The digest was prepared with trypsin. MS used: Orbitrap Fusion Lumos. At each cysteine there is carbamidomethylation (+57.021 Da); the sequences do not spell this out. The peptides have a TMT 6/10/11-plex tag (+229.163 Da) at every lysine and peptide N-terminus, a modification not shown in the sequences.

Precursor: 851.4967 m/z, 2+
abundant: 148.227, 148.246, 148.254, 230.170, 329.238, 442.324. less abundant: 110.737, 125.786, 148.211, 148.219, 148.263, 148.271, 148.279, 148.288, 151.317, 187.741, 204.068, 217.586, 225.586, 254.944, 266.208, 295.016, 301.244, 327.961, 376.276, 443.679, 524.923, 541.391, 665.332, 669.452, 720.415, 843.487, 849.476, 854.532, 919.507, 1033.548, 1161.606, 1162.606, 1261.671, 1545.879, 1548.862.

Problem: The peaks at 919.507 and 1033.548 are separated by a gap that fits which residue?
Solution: gap=114.041; residue=asparagine (N); residue mass=114.043

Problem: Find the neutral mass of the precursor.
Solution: 1700.979 Da [(m/z − 1.00728) × 2].

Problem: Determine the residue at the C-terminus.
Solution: K, lysine.

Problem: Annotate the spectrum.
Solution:
376.28  y1
720.42  y4
919.51  y7
1033.55  y8
1161.61  y9
329.24  b1
442.32  b2
541.39  b3
669.45  b4
854.53  b6
301.24  a1
230.17  cleaved tag
1162.61  y9 isotope

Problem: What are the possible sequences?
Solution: VLVQNAAGSQEK [0.99]

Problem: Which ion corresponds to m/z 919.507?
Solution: m/z 919.507 corresponds to y7, i.e. the last 7 residues (AAGSQEK), charge 1+.

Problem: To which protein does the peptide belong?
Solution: Talin 1 (TLN1, A0ABI7X3Y4), residues 2049 to 2060.

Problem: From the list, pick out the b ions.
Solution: b1, b2, b3, b4 and b6.